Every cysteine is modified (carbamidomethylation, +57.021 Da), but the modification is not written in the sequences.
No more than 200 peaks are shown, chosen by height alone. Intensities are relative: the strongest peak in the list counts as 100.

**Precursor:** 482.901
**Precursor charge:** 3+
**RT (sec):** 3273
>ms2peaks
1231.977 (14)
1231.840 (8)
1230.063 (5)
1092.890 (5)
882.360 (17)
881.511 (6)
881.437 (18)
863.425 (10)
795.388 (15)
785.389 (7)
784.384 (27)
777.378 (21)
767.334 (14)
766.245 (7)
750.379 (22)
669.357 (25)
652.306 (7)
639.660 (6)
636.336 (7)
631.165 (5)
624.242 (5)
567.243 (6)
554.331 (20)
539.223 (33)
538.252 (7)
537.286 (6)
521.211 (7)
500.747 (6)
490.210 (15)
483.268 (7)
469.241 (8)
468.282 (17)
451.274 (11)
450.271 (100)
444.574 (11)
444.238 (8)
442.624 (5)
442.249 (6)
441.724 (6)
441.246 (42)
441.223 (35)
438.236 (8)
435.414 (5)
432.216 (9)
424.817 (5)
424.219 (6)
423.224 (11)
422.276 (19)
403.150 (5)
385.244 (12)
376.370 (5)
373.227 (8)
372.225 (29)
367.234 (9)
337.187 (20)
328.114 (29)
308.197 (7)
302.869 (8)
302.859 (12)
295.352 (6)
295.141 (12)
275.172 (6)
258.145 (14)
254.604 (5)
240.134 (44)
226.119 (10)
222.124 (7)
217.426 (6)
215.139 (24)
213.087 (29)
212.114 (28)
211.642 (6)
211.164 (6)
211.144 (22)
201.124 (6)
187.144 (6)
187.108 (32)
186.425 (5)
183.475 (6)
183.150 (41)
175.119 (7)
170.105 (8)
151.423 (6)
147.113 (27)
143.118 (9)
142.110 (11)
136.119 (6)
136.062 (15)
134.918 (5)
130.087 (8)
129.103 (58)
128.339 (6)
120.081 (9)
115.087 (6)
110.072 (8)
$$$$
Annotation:
ion	m/z
y1-H2O	129.103
y1-NH3	130.087
y1	147.113
internal PL-CO	183.150
internal PL	211.144
internal PD	213.087
internal PQ	226.119
b2-H2O	240.134
b2	258.145
y2	275.172
internal PLP	308.197
internal PDD	328.114
b3-H2O	337.187
y3	372.225
y3 M+1	373.227
internal PLPD	423.224
y8-H3PO4 2+	441.223
y4-H3PO4	441.246
y8-H3PO4 2+ M+1	441.724
y4-H3PO4 M+1	442.249
b4-H2O	450.271
b4-H2O M+1	451.274
b4	468.282
y8 2+	490.210
y4-H2O	521.211
internal PLPDD	538.252
y4	539.223
y5-H3PO4	554.331
y5	652.306
y6-H3PO4	669.357
y6	767.334
b7-H2O	777.378
y7-H3PO4	784.384
y7-H3PO4 M+1	785.389
b7	795.388
y8-H3PO4	881.437
y7	882.360
Suggested sequence: EKPLPDDIS(ph)PQK (99%)
Chemical formula: C60H100N15O24P; Calculated monoisotopic mass: 1445.6803 Da; Share of listed intensity explained: 61%; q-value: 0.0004; Protein: Protein piccolo (PCLO, Q9Y6V0); Precursor neutral mass: 1445.681 Da; Order taken from the database: E1-K2, P3-L4

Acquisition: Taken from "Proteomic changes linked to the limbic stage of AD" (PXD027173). The sample analysed here came from Homo sapiens. Sample conditions: material: brain tissue, entorhinal cortex; clinical group: Alzheimer's disease (Braak stage III-IV); extract: Fe(III)-IMAC phosphopeptide enrichment. Enzyme used for proteolysis: trypsin. Which instrument and fragmentation? Q Exactive HF and HCD.